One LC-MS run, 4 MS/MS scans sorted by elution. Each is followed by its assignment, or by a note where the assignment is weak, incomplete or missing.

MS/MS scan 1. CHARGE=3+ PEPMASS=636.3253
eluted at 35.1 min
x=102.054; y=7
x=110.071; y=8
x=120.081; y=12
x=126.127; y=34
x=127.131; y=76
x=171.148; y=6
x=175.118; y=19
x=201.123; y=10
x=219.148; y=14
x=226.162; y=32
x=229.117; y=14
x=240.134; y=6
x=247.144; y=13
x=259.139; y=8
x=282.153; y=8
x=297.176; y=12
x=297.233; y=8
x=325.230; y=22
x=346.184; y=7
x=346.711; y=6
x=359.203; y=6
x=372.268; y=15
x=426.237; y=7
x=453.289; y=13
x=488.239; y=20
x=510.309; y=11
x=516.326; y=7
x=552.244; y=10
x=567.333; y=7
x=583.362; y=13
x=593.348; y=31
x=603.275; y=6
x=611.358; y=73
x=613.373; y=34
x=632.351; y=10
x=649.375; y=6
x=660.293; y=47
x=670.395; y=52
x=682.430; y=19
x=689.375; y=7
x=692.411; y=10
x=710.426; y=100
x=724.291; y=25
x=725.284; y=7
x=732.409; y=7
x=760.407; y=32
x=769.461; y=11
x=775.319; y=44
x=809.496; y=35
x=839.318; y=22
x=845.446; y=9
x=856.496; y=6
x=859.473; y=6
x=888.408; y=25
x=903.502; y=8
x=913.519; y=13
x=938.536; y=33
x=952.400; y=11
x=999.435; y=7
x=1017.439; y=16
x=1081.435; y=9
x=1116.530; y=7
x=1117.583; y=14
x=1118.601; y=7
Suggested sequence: IKVQGTVVELDGDEM[Oxidation]TR via the M+1 peak (prob. 0.90)
Theoretical neutral mass: 1904.9513 Da
Share of listed intensity explained: 22%
Organism: Actinosynnema pretiosum
Fragment assignments:
m/z 660.29: y6-CH4SO
m/z 775.32: y7-CH4SO
m/z 724.29: y6
m/z 888.41: y8-CH4SO
m/z 839.32: y7
m/z 175.12: y1
m/z 1017.44: y9-CH4SO
m/z 952.40: y8
m/z 552.24: y4
m/z 1081.44: y9
m/z 259.14: y2-NH3
m/z 102.05: imm(E)
m/z 603.28: y5-CH4SO
m/z 359.20: y3-CH4SO

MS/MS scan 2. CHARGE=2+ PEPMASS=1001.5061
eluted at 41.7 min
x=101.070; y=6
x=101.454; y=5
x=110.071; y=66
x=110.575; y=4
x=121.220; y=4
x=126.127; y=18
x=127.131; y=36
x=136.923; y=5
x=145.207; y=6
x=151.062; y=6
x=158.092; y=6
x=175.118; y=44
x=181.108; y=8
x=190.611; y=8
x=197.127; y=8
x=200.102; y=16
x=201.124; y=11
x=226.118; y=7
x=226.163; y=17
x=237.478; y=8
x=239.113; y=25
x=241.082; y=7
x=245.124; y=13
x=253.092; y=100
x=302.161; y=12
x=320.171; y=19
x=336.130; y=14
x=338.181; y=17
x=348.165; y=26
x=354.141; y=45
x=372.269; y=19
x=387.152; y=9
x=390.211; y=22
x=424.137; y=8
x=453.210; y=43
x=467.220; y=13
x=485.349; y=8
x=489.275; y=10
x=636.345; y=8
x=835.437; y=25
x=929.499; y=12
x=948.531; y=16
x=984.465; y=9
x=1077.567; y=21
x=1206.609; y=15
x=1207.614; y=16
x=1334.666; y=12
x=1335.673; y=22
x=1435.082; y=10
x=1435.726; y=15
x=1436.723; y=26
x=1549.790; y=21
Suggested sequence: VTHDLTQEEIAQFVGASR via the M+1 peak (prob. 0.99)
Theoretical neutral mass: 1999.9963 Da
Share of listed intensity explained: 55%
Organism: Actinosynnema pretiosum
Fragment assignments:
m/z 110.07: imm(H)
m/z 354.14: internal THD
m/z 175.12: y1
m/z 453.21: b4
m/z 1436.72: y13 isotope
m/z 835.44: y8
m/z 1335.67: y12 isotope
m/z 390.21: y4
m/z 1077.57: y10
m/z 320.17: b3-H2O
m/z 338.18: b3
m/z 1207.61: y11 isotope
m/z 948.53: y9
m/z 1206.61: y11
m/z 1435.73: y13
m/z 336.13: internal THD-H2O
m/z 467.22: internal THDL
m/z 245.12: y2-NH3
m/z 1334.67: y12
m/z 201.12: b2
m/z 489.28: y5
m/z 387.15: internal QEE
m/z 636.35: y6
m/z 101.07: imm(Q)
m/z 158.09: y1-NH3

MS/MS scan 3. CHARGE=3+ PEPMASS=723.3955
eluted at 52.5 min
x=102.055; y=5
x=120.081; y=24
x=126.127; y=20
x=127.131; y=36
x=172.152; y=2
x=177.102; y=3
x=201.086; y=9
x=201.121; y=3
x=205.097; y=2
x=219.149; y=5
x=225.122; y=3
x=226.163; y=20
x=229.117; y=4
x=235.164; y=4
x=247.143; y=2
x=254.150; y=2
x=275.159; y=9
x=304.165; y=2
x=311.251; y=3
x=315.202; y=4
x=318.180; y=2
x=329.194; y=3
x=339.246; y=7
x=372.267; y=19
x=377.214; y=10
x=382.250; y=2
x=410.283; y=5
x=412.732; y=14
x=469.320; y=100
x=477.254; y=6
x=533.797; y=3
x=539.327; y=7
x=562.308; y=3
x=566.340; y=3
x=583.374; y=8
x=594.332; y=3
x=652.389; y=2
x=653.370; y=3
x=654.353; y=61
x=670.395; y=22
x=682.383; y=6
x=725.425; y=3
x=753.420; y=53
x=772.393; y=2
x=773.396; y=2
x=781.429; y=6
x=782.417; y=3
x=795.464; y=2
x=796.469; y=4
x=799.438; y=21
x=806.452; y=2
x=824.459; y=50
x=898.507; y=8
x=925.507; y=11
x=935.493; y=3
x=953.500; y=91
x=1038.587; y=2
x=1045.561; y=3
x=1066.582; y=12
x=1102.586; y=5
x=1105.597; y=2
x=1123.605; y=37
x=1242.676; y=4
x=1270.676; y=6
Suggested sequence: unknown

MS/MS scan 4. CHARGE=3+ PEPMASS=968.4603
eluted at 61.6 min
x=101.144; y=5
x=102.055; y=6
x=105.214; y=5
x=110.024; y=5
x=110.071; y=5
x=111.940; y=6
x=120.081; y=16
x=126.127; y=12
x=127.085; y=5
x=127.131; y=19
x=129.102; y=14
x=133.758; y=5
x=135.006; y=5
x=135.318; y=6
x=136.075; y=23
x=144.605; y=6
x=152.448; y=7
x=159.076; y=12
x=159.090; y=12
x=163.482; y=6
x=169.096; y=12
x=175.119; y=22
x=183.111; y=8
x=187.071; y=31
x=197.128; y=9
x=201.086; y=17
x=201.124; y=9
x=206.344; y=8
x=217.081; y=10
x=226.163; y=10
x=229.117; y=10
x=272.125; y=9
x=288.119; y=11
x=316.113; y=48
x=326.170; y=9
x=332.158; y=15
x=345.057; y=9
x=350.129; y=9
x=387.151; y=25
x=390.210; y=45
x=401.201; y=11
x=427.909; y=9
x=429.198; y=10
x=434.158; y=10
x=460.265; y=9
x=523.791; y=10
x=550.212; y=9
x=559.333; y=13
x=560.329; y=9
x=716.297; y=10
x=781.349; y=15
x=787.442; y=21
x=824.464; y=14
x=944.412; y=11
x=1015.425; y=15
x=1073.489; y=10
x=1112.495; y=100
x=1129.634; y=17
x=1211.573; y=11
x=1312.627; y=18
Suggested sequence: DAEAYLGEEITDAVITVPAYFEDSQR via the M+1 peak (prob. 0.90)
Theoretical neutral mass: 2901.3556 Da
Share of listed intensity explained: 62%
Organism: Actinosynnema pretiosum
Fragment assignments:
m/z 1112.50: y9
m/z 316.11: b3
m/z 390.21: y3
m/z 187.07: b2
m/z 387.15: b4
m/z 136.08: imm(Y)
m/z 175.12: y1
m/z 1312.63: y11
m/z 201.09: internal AE
m/z 120.08: imm(F)
m/z 781.35: y6
m/z 332.16: internal PAY
m/z 169.10: internal PA
m/z 159.08: a2
m/z 288.12: a3
m/z 401.20: internal ITDA
m/z 944.41: y7
m/z 1211.57: y10
m/z 429.20: internal LGEE
m/z 217.08: internal TD
m/z 1073.49: b10-H2O
m/z 201.12: internal TV
m/z 272.13: internal AEA
m/z 550.21: b5
m/z 197.13: internal VP
m/z 183.11: internal TV-H2O
m/z 102.06: imm(E)

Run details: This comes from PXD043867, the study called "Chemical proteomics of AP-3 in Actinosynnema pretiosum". Taxonomy: Actinosynnema pretiosum. Conditions of this sample: strain: ATCC 31280; material: mycelium cell lysate; genotype: wild type; extract: photoaffinity probe pull-down, streptavidin enrichment; tmt mix: dead-YNE control probe (126) and QG-YNE AP-3 probe (127). enzyme=trypsin. Spectra were recorded on Orbitrap Fusion Lumos using HCD fragmentation.